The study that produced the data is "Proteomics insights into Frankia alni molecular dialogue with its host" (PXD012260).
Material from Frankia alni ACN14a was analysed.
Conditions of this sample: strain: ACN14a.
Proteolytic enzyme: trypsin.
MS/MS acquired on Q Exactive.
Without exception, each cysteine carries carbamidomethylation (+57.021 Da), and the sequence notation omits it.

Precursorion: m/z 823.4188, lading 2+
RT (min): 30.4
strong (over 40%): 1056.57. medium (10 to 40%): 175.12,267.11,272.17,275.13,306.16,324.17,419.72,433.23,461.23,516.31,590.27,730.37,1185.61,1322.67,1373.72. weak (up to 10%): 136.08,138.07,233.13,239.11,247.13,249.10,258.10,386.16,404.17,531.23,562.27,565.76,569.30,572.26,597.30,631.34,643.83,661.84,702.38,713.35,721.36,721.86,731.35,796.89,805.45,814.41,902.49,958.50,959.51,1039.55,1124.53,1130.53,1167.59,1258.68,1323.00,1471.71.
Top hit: SVHHEPGSLADIVER
Assignment confidence: very high, 99%
Formula: C70H112N22O24
Theoretical neutral mass: 1644.8220 Da
Share of listed intensity explained: 80%
Bond coverage: 10 of 14
Protein match: SnoaL-like polyketide cyclase (FRAAL4775, Q0RGH1)
Organism: Frankia alni
Measured neutral mass: 1644.823 Da
Order not shown by the fragments: S1-V2, S8-L9, I12-E14
Peak annotations:
y(1)+ 175.12
internal-HE-CO 239.11
internal-HH-CO 247.13
internal-HE-H2O 249.10
internal-HE 267.11
internal-HH 275.13
b(3)-H2O+ 306.16
b(3)+ 324.17
internal-HHE-H2O 386.16
internal-HHE 404.17
a(4)+ 433.23
b(4)+ 461.23
y(4)+ 516.31
a(5)+ 562.27
b(11)++ 565.76
b(5)-H2O+ 572.26
b(5)+ 590.27
y(5)+ 631.34
y(12)++ 661.84
y(6)+ 702.38
y(13)-H2O++ 721.36
y(13)-NH3++ 721.86
y(13)++ 730.37
precursor-H2O++ 814.41
y(8)+ 902.49
y(9)+ 959.51
y(10)+ 1056.57
b(11)+ 1130.53
y(11)-H2O+ 1167.59
y(11)+ 1185.61
y(12)+ 1322.67
b(14)+ 1471.71